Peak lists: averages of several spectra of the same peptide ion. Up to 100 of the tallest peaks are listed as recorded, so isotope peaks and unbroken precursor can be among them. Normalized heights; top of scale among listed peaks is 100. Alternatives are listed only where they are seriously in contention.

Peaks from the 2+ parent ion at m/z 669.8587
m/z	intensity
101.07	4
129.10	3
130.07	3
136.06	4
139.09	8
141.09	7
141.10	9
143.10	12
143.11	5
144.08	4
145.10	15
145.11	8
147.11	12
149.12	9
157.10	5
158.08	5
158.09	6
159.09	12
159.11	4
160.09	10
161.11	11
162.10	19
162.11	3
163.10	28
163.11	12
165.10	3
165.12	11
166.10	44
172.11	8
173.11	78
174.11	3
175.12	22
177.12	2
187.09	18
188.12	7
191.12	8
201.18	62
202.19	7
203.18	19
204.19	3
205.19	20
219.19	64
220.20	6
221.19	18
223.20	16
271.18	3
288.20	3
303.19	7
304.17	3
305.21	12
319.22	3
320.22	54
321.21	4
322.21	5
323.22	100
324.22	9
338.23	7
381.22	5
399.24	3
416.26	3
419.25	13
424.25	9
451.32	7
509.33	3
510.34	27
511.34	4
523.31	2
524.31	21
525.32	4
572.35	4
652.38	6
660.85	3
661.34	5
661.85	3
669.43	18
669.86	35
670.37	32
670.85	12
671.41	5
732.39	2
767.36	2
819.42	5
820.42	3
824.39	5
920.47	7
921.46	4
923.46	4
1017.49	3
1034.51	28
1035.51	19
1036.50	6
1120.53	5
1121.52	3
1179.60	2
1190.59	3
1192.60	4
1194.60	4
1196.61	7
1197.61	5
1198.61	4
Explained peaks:
* 175.12 = y1
* 288.20 = y2
* 416.26 = y3
* 572.35 = y5
* 732.39 = y6
* 819.42 = y7
* 920.47 = y8
* 419.25 = b1
* 767.36 = b4
* 824.39 = b5
* 923.46 = b6
* 158.09 = y1-NH3
* 271.18 = y2-NH3
* 399.24 = y3-NH3
* 660.85 = parent-H2O 2+
* 661.34 = parent-NH3 2+
* 669.86 = parent 2+
* 101.07 = imm. Q
* 305.21 = whole tag
* 661.85 = parent-NH3 2+ isotope
* 670.37 = parent 2+ isotope
* 820.42 = y7 isotope
* 921.46 = y8 isotope
Likeliest peptide: [iTRAQ8plex]-NTSC[Carbamidomethyl]GVQLR
Reliability: 0.90
PTMs: an iTRAQ 8-plex tag on the N-terminus and carbamidomethylation on C4; Monoisotopic mass: 1337.7028 Da; Matched intensity: 15%; Source protein: Carbamoyltransferase HypF (hypF, P30131); Residues: 4-12; Organism: Escherichia coli; Order not shown by the fragments: none

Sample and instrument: The sample under study is from Escherichia coli. Fragmentation was carried out by HCD.